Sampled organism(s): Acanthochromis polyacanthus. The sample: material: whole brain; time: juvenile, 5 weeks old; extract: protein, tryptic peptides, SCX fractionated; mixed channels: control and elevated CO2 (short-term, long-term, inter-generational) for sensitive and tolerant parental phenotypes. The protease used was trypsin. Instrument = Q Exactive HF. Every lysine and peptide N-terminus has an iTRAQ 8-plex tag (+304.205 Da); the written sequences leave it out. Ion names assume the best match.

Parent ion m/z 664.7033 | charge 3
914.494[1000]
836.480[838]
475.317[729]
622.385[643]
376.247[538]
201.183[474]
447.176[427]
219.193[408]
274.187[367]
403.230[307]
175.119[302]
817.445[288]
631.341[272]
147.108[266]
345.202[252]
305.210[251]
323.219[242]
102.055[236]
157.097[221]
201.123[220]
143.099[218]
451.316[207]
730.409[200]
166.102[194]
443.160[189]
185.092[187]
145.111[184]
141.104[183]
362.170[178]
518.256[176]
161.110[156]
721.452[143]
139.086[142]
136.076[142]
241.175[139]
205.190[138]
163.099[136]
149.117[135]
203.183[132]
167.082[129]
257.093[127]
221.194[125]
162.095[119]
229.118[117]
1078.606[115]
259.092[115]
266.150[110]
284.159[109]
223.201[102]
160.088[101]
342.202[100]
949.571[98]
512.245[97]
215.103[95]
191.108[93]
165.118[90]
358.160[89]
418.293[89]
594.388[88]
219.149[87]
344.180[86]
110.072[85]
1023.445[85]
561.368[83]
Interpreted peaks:
102.055,imm(E)
157.097,int(PS-CO)
167.082,int(PS-H2O)
175.119,y1
185.092,int(PS)
201.123,int(DL-CO)
215.103,int(VD)
229.118,int(DL)
266.150,int(PSV-H2O)
274.187,y2
284.159,int(PSV)
305.210,intact tag
358.160,int(DLE)
362.170,int(FVD)
376.247,b1
403.230,y3
475.317,b2
518.256,y4
594.388,a3
622.385,b3
631.341,y5
721.452,b4
730.409,y6
817.445,y7
836.480,b5
914.494,y8
949.571,b6
1078.606,b7
Rank 1: AVFVDLEPSVIDEVR
ID confidence: 99%
Formula: C83[13C]7H146N21[15N]O28 | Monoisotopic mass: 1991.0882 Da | Error: -0.1 ppm | Bonds covered: 14 of 14 | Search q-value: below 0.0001